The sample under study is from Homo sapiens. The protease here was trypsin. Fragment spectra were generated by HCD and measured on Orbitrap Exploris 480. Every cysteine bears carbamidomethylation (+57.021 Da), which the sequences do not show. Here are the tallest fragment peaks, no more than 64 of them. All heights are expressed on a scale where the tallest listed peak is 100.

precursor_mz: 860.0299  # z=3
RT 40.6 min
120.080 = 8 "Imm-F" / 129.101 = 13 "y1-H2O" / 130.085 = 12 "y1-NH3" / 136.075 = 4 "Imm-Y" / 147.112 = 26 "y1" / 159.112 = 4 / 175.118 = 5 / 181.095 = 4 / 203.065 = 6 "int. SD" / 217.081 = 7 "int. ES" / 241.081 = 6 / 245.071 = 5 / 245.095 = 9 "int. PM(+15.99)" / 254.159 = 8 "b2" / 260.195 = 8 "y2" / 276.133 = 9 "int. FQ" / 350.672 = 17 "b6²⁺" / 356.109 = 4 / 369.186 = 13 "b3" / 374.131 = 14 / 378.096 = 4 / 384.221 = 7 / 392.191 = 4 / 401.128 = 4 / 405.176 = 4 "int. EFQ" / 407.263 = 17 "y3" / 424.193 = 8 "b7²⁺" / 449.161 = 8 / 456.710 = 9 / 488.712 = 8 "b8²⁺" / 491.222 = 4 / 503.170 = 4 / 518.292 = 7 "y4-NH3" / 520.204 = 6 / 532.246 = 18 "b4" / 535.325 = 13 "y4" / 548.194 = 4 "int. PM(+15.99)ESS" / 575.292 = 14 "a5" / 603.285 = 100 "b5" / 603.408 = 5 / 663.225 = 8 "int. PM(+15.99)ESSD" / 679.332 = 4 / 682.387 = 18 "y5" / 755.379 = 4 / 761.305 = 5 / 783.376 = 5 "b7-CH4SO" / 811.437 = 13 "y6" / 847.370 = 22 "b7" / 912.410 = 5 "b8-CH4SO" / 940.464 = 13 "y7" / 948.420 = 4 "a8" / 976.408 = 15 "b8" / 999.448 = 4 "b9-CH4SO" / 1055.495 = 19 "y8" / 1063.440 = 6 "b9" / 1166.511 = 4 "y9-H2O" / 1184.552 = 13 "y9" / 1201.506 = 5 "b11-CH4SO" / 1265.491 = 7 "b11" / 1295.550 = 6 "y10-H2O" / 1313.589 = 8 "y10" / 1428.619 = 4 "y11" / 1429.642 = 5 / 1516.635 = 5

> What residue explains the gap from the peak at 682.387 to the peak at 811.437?
Observed 129.050, residue mass 129.043, matched to glutamate (E).

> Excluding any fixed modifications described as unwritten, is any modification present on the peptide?
Yes, it has oxidation on M7.

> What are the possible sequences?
{"RPDYAPM(+15.99)ESSDEEDEEFQFIK": "firm"}

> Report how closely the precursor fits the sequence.
The m/z calculates to 860.0357, so the error is -6.8 ppm.